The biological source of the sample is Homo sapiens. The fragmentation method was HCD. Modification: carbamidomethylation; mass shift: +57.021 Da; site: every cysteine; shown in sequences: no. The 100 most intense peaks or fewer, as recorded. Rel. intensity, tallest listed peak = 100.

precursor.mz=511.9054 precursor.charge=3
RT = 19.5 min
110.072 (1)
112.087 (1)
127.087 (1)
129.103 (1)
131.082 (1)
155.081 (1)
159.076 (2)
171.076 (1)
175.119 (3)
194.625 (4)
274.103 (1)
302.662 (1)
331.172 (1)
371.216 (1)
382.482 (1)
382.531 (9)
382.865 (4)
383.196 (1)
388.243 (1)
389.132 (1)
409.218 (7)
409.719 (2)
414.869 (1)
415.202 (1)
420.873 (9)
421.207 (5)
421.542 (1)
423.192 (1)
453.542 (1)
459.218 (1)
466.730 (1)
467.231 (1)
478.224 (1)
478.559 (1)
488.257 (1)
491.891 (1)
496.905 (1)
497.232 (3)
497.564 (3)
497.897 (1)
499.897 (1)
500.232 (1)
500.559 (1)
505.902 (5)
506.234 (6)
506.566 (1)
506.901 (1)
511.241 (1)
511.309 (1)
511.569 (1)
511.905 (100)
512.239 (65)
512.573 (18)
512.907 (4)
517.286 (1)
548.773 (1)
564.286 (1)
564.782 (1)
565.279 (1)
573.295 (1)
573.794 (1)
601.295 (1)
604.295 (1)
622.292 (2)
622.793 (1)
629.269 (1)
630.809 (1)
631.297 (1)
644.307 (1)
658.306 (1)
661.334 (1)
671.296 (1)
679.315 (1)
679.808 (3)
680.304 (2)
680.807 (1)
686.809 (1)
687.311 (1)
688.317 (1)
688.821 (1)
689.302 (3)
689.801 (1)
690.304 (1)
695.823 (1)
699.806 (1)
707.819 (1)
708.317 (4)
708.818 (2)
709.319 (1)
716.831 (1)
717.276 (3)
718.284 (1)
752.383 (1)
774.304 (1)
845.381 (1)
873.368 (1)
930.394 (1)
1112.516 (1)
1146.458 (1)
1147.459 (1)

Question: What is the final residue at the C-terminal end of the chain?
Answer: Residue: arginine (R).

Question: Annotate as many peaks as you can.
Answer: y1 = 175.119, y3 = 388.243, y3²⁺ = 194.625, y4 = 517.286, y5²⁺ = 302.662, y6 = 661.334, y6²⁺ = 331.172, y8²⁺ = 409.218, y9²⁺ = 466.730, y11²⁺ = 573.295, y12²⁺ = 630.809, y12³⁺ = 420.873, y13²⁺ = 688.317, y13³⁺ = 459.218, y14²⁺ = 716.831, y14³⁺ = 478.224, b2 = 159.076, b3 = 274.103, b4 = 389.132, b7 = 717.276, b8 = 774.304, b9 = 873.368, b10 = 930.394, b12 = 1146.458, y3-NH3 = 371.216, y6-NH3 = 644.307, y11-H2O²⁺ = 564.286, y11-NH3²⁺ = 564.782, y12-NH3²⁺ = 622.292, y13-H2O²⁺ = 679.315, y13-NH3²⁺ = 679.808, y14-H2O²⁺ = 707.819, y14-NH3²⁺ = 708.317, b14-H2O²⁺ = 671.296, a2 = 131.082, a9 = 845.381, prec-H2O³⁺ = 505.902, prec-NH3³⁺ = 506.234, prec³⁺ = 511.905, imm R-NH3 = 112.087, y8²⁺ iso1 = 409.719, y12³⁺ iso1 = 421.207, y12³⁺ iso2 = 421.542, y9²⁺ iso1 = 467.231, y14³⁺ iso1 = 478.559, prec-NH3³⁺ iso1 = 506.566, prec-NH3³⁺ iso2 = 506.901, prec³⁺ iso1 = 512.239, prec³⁺ iso2 = 512.573, prec³⁺ iso3 = 512.907, y11-NH3²⁺ iso1 = 565.279, y11²⁺ iso1 = 573.794, y12-NH3²⁺ iso1 = 622.793, y13-NH3²⁺ iso1 = 680.304, y13-NH3²⁺ iso2 = 680.807, y13²⁺ iso1 = 688.821, y14-NH3²⁺ iso1 = 708.818, y14-NH3²⁺ iso2 = 709.319, b7 iso1 = 718.284, b12 iso1 = 1147.459

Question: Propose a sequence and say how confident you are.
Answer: TGDDGRDGVGSEGRR
P(correct): 0.99